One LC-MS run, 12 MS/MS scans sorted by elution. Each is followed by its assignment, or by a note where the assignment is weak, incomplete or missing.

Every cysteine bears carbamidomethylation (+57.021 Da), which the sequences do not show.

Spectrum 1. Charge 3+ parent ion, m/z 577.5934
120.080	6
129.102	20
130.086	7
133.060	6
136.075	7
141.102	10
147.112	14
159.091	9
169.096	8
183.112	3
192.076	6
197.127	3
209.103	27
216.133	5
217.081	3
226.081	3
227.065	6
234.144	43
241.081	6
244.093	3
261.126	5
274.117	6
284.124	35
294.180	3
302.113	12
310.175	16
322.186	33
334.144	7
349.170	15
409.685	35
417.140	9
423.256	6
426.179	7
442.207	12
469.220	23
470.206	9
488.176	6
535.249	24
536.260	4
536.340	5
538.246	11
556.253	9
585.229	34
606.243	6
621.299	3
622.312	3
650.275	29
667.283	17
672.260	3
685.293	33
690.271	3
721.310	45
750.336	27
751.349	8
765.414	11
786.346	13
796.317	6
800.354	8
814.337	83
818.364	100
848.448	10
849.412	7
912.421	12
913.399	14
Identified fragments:
m/z 129.102: y1-H2O
m/z 130.086: y1-NH3
m/z 141.102: internal PA-CO
m/z 147.112: y1
m/z 159.091: W immonium
m/z 169.096: internal PA
m/z 197.127: internal VP
m/z 209.103: b2
m/z 216.133: y2-H2O
m/z 217.081: internal SE
m/z 234.144: y2
m/z 261.126: internal LM[+15.9949]
m/z 274.117: internal DW-CO
m/z 284.124: internal PAD
m/z 302.113: internal DW
m/z 322.186: b3
m/z 334.144: b6-H2O^2
m/z 349.170: y3
m/z 409.685: y7^2
m/z 417.140: internal DWD
m/z 469.220: b4
m/z 488.176: internal ADWD
m/z 535.249: y4
m/z 538.246: b5-H2O
m/z 556.253: b5
m/z 585.229: internal PADWD
m/z 621.299: b6-CH4SO
m/z 650.275: y5
m/z 667.283: b6-H2O
m/z 672.260: internal PADWDS
m/z 685.293: b6
m/z 721.310: y6
m/z 750.336: b7-CH4SO
m/z 786.346: a7
m/z 800.354: y7-H2O
m/z 814.337: b7
m/z 818.364: y7
m/z 849.412: b8-CH4SO
m/z 913.399: b8
Interpretation: AHLM[+15.9949]SEEVPADWDSK
Match probability: 0.99
Also possible: none in contention
PTMs: oxidation on M4
Theoretical neutral mass: 1729.7618 Da
Observed mass: 1729.758 Da

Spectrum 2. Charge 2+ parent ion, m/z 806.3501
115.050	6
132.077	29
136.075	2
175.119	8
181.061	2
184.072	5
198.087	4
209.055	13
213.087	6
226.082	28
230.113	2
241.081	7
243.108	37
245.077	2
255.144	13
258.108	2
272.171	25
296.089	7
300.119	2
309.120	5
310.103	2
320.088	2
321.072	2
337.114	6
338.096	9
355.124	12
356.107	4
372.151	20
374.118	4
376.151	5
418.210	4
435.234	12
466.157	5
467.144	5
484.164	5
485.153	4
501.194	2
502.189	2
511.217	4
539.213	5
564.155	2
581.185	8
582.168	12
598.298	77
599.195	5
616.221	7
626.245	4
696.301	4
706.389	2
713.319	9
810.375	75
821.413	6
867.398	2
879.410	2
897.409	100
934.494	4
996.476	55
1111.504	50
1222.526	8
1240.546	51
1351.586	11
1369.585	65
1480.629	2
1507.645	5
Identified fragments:
m/z 136.075: Y immonium
m/z 175.119: y1
m/z 213.087: internal PD
m/z 226.082: b2-NH3
m/z 230.113: internal QE-CO
m/z 243.108: b2
m/z 245.077: internal ED
m/z 255.144: y2-NH3
m/z 258.108: internal QE
m/z 272.171: y2
m/z 300.119: internal SPD
m/z 355.124: b3-NH3
m/z 356.107: internal EED-H2O
m/z 372.151: b3
m/z 374.118: internal EED
m/z 376.151: internal PDY
m/z 418.210: y3-NH3
m/z 435.234: y3
m/z 484.164: b4-NH3
m/z 501.194: b4
m/z 539.213: internal PDYY
m/z 598.298: y4
m/z 599.195: b5-NH3
m/z 616.221: b5
m/z 696.301: y5-NH3
m/z 713.319: y5
m/z 810.375: y6
m/z 897.409: y7
m/z 996.476: y8
m/z 1111.504: y9
m/z 1222.526: y10-H2O
m/z 1240.546: y10
m/z 1351.586: y11-H2O
m/z 1369.585: y11
m/z 1480.629: y12-NH3
Interpretation: NQEEDVSPDYYPR
Match probability: 0.75
Also possible: something unlisted, probability 0.25
Observed mass: 1610.686 Da

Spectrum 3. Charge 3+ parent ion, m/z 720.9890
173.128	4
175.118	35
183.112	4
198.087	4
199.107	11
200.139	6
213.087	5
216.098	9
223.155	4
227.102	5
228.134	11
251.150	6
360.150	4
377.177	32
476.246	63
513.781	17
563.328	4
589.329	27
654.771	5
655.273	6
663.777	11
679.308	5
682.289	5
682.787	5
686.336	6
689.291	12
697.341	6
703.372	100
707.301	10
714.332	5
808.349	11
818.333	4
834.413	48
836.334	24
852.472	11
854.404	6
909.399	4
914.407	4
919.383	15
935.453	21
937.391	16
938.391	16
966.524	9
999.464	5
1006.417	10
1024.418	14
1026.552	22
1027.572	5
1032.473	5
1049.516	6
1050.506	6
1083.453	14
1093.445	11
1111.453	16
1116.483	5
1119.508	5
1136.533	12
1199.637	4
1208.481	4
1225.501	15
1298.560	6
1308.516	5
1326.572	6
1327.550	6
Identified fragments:
m/z 175.118: y1
m/z 198.087: internal NT-H2O
m/z 200.139: internal NI-CO
m/z 216.098: internal NT
m/z 228.134: internal NI
m/z 360.150: y3-NH3
m/z 377.177: y3
m/z 476.246: y4
m/z 589.329: y5
m/z 654.771: b11-H2O^2
m/z 655.273: b11-H2O^2+i
m/z 663.777: b11^2
m/z 679.308: a5
m/z 689.291: b5-H2O
m/z 703.372: y6
m/z 707.301: b5
m/z 808.349: a6
m/z 818.333: b6-H2O
m/z 834.413: y7
m/z 836.334: b6
m/z 909.399: a7
m/z 919.383: b7-H2O
m/z 935.453: y8
m/z 937.391: b7
m/z 938.391: b7+i
m/z 1006.417: b8-H2O
m/z 1024.418: b8
m/z 1032.473: y9-NH3
m/z 1083.453: a9
m/z 1093.445: b9-H2O
m/z 1111.453: b9
m/z 1119.508: y10-NH3
m/z 1136.533: y10
m/z 1208.481: b10-NH3
m/z 1225.501: b10
Interpretation: EEREYETSSNTMNIVSDR via the M+1 peak
Match probability: 0.99
Also possible: none in contention
PTMs: none
Theoretical neutral mass: 2158.9437 Da
Observed mass: 2159.945 Da (M+1 peak)

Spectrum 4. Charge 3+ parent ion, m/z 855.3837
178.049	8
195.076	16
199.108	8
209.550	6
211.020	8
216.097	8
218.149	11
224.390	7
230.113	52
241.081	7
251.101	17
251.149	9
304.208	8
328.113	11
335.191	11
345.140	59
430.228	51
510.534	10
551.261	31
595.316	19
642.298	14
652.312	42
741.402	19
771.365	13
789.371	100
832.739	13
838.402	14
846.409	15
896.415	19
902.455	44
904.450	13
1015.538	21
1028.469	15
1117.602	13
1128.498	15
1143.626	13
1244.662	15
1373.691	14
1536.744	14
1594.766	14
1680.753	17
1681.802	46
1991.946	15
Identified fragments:
m/z 216.097: internal QS
m/z 230.113: b2
m/z 251.101: internal YS
m/z 251.149: internal LH
m/z 328.113: b3-NH3
m/z 335.191: y3
m/z 345.140: b3
m/z 551.261: y5
m/z 652.312: y6
m/z 771.365: y7-H2O
m/z 789.371: y7
m/z 896.415: y16-NH3^2
m/z 902.455: y8
m/z 1015.538: y9
m/z 1028.469: y18^2
m/z 1373.691: y12
m/z 1536.744: y13
Interpretation: TQDYSCQSGYEQTLLHTSETSK via the M+1 peak
Match probability: 0.99
Also possible: none in contention
PTMs: only the fixed ones
Theoretical neutral mass: 2562.1180 Da
Observed mass: 2563.129 Da (M+1 peak)

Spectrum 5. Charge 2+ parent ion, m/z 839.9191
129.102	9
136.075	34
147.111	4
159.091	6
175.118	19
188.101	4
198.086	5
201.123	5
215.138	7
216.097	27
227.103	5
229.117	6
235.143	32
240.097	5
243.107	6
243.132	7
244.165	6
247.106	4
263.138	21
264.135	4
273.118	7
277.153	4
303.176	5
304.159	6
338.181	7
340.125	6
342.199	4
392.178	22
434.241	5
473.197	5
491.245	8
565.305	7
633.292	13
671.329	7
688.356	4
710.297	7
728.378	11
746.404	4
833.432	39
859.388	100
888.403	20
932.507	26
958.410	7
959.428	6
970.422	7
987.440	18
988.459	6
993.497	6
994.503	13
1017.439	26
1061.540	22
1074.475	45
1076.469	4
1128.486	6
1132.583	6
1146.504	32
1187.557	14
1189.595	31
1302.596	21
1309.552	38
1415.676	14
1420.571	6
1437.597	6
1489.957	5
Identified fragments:
m/z 136.075: Y immonium
m/z 175.118: y1
m/z 188.101: internal SQ-CO
m/z 198.086: internal SQ-H2O
m/z 201.123: internal LS
m/z 216.097: internal SQ
m/z 227.103: internal PE
m/z 229.117: internal LD
m/z 235.143: a2
m/z 263.138: b2
m/z 277.153: internal YL
m/z 303.176: y2
m/z 342.199: internal LDL
m/z 392.178: internal YLD
m/z 491.245: b4
m/z 633.292: y5
m/z 859.388: y7
m/z 970.422: y8-NH3
m/z 987.440: y8
m/z 1074.475: y9
m/z 1187.557: y10
m/z 1302.596: y11
m/z 1415.676: y12
Interpretation: VYLDLSQPENSEQR via the M+1 peak
Match probability: 0.90
Also possible: none in contention
PTMs: none
Theoretical neutral mass: 1676.8006 Da
Observed mass: 1677.824 Da (M+1 peak)

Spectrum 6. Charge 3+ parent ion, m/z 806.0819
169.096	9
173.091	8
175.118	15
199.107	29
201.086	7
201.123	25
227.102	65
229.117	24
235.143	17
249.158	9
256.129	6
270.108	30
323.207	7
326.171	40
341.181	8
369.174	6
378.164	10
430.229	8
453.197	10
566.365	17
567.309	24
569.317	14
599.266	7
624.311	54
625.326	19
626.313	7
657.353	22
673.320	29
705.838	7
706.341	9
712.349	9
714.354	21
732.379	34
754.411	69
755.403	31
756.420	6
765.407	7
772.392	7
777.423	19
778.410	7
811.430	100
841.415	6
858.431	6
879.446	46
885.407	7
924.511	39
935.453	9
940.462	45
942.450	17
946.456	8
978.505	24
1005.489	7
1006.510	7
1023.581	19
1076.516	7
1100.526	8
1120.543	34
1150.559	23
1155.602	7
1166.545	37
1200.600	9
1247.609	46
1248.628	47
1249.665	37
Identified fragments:
m/z 201.123: a2
m/z 229.117: b2
m/z 326.171: internal PEV
m/z 453.197: internal EPEP
m/z 567.309: b5-H2O
m/z 657.353: y6
m/z 714.354: b6
m/z 754.411: y7
m/z 811.430: b7
m/z 924.511: y9
m/z 940.462: b8
m/z 1005.489: b19-NH3^2
m/z 1023.581: y10
m/z 1166.545: b10
m/z 1249.665: y12
Interpretation: VEIKDEPEPEPEVLGPPNGLEK via the M+1 peak
Match probability: 0.90
Also possible: none in contention
PTMs: none
Theoretical neutral mass: 2414.2217 Da
Observed mass: 2415.224 Da (M+1 peak)

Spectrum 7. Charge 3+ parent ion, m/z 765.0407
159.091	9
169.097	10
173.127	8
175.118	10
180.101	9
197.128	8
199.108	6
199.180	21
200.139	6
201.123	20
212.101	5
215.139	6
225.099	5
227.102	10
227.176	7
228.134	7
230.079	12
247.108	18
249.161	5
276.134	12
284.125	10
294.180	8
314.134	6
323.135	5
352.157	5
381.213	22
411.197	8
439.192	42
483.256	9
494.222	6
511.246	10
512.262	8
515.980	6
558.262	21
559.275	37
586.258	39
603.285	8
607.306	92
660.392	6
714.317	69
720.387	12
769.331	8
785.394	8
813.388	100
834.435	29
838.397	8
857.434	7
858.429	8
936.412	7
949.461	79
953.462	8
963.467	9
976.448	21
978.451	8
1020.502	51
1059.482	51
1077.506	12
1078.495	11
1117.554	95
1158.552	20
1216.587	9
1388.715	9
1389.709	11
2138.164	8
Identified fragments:
m/z 169.097: internal PA
m/z 173.127: internal TV-CO
m/z 197.128: internal VP
m/z 199.108: internal PE-CO
m/z 200.139: internal QV-CO
m/z 201.123: internal TV
m/z 227.102: internal PE
m/z 228.134: internal QV
m/z 276.134: internal FQ
m/z 284.125: b3-H2O
m/z 294.180: y2
m/z 314.134: internal PES
m/z 381.213: y3
m/z 411.197: a4
m/z 439.192: b4
m/z 511.246: internal PAN[+0.9840]NL
m/z 512.262: internal VHFQ
m/z 558.262: a5
m/z 559.275: y10^2
m/z 586.258: b5
m/z 607.306: y5
m/z 714.317: b6
m/z 720.387: y6
m/z 785.394: a7
m/z 813.388: b7
m/z 834.435: y7
m/z 949.461: y8
m/z 976.448: b8
m/z 1020.502: y9
m/z 1059.482: b9-H2O
m/z 1077.506: b9
m/z 1117.554: y10
m/z 1158.552: b10-H2O
Interpretation: SDVHFQVYTVPAN[+0.9840]NLPESFK
Match probability: 0.95
Also possible: none in contention
PTMs: deamidation on N13
Theoretical neutral mass: 2292.1063 Da
Observed mass: 2292.100 Da

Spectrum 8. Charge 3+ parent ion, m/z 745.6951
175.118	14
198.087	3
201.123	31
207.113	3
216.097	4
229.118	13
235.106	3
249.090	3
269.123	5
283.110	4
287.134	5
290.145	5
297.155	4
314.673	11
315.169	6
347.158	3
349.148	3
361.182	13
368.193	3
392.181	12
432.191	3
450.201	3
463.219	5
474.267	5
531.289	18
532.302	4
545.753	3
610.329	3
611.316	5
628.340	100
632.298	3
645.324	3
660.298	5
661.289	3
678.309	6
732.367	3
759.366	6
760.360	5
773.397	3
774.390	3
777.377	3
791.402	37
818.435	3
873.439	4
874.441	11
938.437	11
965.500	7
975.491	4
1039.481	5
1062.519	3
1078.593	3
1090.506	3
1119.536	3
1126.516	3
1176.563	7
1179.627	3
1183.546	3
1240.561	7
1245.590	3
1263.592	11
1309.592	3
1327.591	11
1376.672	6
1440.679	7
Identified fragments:
m/z 175.118: y1
m/z 474.267: y4
m/z 773.397: y7-H2O
m/z 774.390: y7-NH3
m/z 791.402: y7
m/z 874.441: y17^2
m/z 938.437: b18^2
Interpretation: NDTRAASSSEPVIDAM[+15.9949]VDALR via the M+1 peak
Match probability: 0.15
Also possible: LFVDQTMRERENAVSM[+15.9949]HR, probability 0.15; something unlisted, probability 0.70
The fragments do not clearly separate these candidates.
Observed mass: 2234.063 Da (M+1 peak)

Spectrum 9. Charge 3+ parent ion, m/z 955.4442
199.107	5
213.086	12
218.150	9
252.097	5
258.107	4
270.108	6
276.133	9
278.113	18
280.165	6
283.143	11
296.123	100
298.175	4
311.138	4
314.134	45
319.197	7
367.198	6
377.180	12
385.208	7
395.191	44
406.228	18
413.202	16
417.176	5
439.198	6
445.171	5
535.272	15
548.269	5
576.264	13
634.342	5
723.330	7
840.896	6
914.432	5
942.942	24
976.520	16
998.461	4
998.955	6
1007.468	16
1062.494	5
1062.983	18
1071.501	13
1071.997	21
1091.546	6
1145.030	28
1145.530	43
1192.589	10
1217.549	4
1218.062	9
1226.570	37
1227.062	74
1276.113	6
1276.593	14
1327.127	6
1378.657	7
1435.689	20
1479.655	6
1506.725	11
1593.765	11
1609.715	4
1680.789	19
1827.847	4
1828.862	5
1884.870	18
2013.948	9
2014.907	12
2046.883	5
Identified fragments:
m/z 199.107: internal PT
m/z 213.086: b2
m/z 218.150: y2
m/z 258.107: internal QE
m/z 276.133: internal FQ
m/z 280.165: internal PTV-H2O
m/z 283.143: internal YF-CO
m/z 296.123: b3-H2O
m/z 298.175: internal PTV
m/z 311.138: internal YF
m/z 314.134: b3
m/z 319.197: y3
m/z 385.208: a4
m/z 395.191: b4-H2O
m/z 406.228: y4
m/z 413.202: b4
m/z 439.198: internal YFQ
m/z 535.272: y5
m/z 548.269: a5
m/z 576.264: b5
m/z 634.342: y6
m/z 723.330: b6
m/z 840.896: y15^2
m/z 914.432: y16^2
m/z 942.942: y17^2
m/z 976.520: y8
m/z 998.461: y18-H2O^2
m/z 998.955: y18-NH3^2
m/z 1007.468: y18^2
m/z 1062.494: y19-H2O^2
m/z 1062.983: y19-NH3^2
m/z 1071.501: y19^2
m/z 1071.997: y19^2+i
m/z 1091.546: y9
m/z 1145.030: y20^2
m/z 1145.530: y20^2+i
m/z 1192.589: y10
m/z 1217.549: y21-H2O^2
m/z 1218.062: y21-NH3^2
m/z 1226.570: y21^2
m/z 1227.062: y21^2+i
m/z 1378.657: y11
m/z 1435.689: y12
m/z 1506.725: y13
m/z 1593.765: y14
m/z 1680.789: y15
m/z 1827.847: y16
m/z 1828.862: y16+i
m/z 1884.870: y17
m/z 2013.948: y18
Interpretation: DPTVYFQEGFSSAGWTDRWVESTAK
Match probability: 0.99
Also possible: none in contention
PTMs: none
Theoretical neutral mass: 2863.3089 Da
Observed mass: 2863.311 Da

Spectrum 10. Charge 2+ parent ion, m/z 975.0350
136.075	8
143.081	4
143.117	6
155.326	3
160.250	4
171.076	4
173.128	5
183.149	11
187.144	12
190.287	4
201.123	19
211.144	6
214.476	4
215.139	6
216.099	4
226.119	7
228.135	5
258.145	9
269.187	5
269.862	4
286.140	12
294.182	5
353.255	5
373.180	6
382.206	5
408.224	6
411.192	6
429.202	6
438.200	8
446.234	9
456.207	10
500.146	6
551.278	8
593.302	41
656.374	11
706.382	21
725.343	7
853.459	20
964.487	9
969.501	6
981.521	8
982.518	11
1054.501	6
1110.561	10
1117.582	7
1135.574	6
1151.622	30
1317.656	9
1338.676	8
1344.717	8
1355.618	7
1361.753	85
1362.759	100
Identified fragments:
m/z 173.128: a2
m/z 183.149: internal LP-CO
m/z 201.123: b2
m/z 211.144: internal LP
m/z 286.140: internal DGL
m/z 294.182: y2
m/z 408.224: y3
m/z 456.207: b5-H2O
m/z 593.302: y5
m/z 656.374: internal PIGLQF
m/z 706.382: y6
m/z 853.459: y7
m/z 964.487: y8-NH3
m/z 981.521: y8
m/z 982.518: y8+i
m/z 1151.622: y10
m/z 1344.717: y12-NH3
m/z 1361.753: y12
m/z 1362.759: y12+i
Interpretation: LSTDGLPIGLQFIGQNFK via the M+1 peak
Match probability: 0.99
Also possible: none in contention
PTMs: none
Theoretical neutral mass: 1947.0466 Da
Observed mass: 1948.055 Da (M+1 peak)

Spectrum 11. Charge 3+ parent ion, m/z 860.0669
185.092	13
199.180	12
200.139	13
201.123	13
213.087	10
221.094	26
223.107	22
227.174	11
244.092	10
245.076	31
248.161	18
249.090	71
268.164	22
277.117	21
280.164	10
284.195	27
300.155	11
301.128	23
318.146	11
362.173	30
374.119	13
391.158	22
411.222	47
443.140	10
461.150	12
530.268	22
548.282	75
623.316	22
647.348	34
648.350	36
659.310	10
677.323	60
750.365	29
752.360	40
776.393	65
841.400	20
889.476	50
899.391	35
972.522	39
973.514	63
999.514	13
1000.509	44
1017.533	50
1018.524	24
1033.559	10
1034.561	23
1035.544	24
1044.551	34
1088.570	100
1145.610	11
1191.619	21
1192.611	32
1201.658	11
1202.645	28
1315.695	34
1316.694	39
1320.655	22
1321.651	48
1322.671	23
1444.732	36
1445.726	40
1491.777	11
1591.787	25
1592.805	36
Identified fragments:
m/z 185.092: b2-CH4SO
m/z 221.094: a2
m/z 244.092: internal EN
m/z 245.076: internal DE
m/z 248.161: y2
m/z 249.090: b2
m/z 277.117: internal FE
m/z 301.128: internal HY
m/z 362.173: b3
m/z 374.119: internal DEE
m/z 391.158: internal FEN
m/z 411.222: y3
m/z 461.150: internal DEES
m/z 530.268: y4-H2O
m/z 548.282: y4
m/z 659.310: y5-H2O
m/z 677.323: y5
m/z 776.393: y6
m/z 889.476: y7
m/z 999.514: y8-H2O
m/z 1000.509: y8-NH3
m/z 1017.533: y8
m/z 1088.570: y9
m/z 1201.658: y10
m/z 1315.695: y11
m/z 1316.694: y11+i
m/z 1444.732: y12
m/z 1445.726: y12+i
Interpretation: M[+15.9949]TIDEESYFENLAQLVEHYTK via the M+2 peak
Match probability: 0.90
Also possible: M[+15.9949]TIDEESYFEN[+0.9840]LAQLVEHYTK via the M+1 peak, probability 0.10
The 1 Da shift has two readings: isotope or deamidation.
PTMs: oxidation on M1
Theoretical neutral mass: 2575.1788 Da
Observed mass: 2577.179 Da (M+2 peak)

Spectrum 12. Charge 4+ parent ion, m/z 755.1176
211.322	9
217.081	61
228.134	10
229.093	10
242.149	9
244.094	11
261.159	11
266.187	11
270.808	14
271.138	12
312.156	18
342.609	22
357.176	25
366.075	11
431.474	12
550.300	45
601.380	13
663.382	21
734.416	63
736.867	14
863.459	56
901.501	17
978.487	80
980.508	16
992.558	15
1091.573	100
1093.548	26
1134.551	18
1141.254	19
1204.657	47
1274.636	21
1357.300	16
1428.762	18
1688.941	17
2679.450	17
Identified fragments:
m/z 217.081: b2
m/z 242.149: internal LQ
m/z 244.094: internal QD
m/z 261.159: internal IF
m/z 312.156: b3-H2O
m/z 357.176: internal DLQ
m/z 550.300: y4
m/z 663.382: y5
m/z 734.416: y6
m/z 863.459: y7
m/z 978.487: y8
m/z 1091.573: y9
m/z 1204.657: y10
Interpretation: TDLQDIM[+15.9949]NDEHIFSHLIDEAILFDR via the M+1 peak
Match probability: 0.85
Also possible: something unlisted, probability 0.15
PTMs: oxidation on M7
Theoretical neutral mass: 3015.4284 Da
Observed mass: 3016.441 Da (M+1 peak)

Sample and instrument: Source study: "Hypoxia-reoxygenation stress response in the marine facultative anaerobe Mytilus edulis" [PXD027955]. The sample originates from Mytilus edulis. Digestion: trypsin. The instrument used was Q Exactive.